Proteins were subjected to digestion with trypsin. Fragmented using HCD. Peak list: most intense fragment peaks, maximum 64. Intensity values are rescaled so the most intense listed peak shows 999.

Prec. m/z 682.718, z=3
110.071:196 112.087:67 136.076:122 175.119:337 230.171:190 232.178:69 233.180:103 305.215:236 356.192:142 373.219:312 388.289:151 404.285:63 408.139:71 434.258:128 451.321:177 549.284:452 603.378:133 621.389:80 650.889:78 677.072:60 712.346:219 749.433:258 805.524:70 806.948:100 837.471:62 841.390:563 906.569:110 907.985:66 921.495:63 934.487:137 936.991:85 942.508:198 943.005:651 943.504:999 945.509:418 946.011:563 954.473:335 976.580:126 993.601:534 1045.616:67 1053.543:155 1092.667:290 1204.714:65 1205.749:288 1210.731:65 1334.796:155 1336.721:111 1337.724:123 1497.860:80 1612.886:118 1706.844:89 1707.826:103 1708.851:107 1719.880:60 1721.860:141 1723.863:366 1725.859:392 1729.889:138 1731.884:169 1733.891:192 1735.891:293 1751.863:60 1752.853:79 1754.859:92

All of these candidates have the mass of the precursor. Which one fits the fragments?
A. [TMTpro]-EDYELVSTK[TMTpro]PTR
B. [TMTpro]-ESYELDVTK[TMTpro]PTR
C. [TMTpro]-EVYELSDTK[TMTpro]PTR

A.

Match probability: 99%
Identified fragments:
- 112.087: R-NH3 immonium
- 136.076: Y immonium
- 175.119: y1
- 305.215: tag ion
- 356.192: y3-NH3
- 373.219: y3
- 408.139: DYE internal
- 434.258: b1
- 549.284: b2
- 603.378: y8++
- 621.389: STK[TMTpro] internal
- 712.346: b3
- 749.433: y10++
- 805.524: y4
- 806.948: y11++
- 837.471: b9++
- 841.390: b4
- 906.569: y5
- 954.473: b5
- 976.580: y6-NH3
- 993.601: y6
- 1053.543: b6
- 1092.667: y7
- 1205.749: y8
- 1334.796: y9
- 1497.860: y10
- 1612.886: y11